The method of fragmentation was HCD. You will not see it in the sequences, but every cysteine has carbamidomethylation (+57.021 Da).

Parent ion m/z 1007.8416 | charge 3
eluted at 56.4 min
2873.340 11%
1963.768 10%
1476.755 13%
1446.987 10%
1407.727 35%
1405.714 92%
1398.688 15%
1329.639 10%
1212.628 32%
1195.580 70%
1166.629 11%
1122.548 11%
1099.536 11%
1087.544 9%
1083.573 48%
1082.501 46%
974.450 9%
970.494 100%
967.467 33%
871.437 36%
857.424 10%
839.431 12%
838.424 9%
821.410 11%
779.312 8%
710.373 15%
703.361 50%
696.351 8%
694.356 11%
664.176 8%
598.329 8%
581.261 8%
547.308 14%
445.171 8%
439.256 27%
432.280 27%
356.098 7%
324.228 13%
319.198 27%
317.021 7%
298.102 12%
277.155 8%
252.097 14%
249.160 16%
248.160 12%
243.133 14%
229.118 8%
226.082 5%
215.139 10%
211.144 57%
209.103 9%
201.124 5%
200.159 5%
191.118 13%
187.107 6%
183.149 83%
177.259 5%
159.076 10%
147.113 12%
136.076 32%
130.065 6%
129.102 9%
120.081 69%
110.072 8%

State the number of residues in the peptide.
The peptide is 27 residues long.

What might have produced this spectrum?
1. IYLAHASDVLEN(+0.98)AFAPLLDEQYDLATK, probability 0.99

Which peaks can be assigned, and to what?
y1 147.11
y2 248.16
y3 319.20
y4 432.28
y5 547.31
y6 710.37
y7 838.42
y8 967.47
y9 1082.50
y10 1195.58
y12 1405.71
y12²⁺ 703.36
y13 1476.76
b2 277.16
b5 598.33
b8 871.44
b9 970.49
b10 1083.57
b11 1212.63
b13 1398.69
b16²⁺ 857.42
y1-H2O 129.10
y7-NH3 821.41
y12-H2O²⁺ 694.36
y15-NH3²⁺ 839.43
a2 249.16
internal AS 159.08
internal PL-CO 183.15
internal LD-CO 201.12
internal AH 209.10
internal PL 211.14
internal LE-CO 215.14
internal LD 229.12
internal LE 243.13
internal PLL 324.23
internal PLLD 439.26
internal PLLDEQ 696.35
imm H 110.07
imm F 120.08
imm Y 136.08

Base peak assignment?
Peak m/z 970.494 -> b9: the first 9 residues (IYLAHASDV), charge 1+.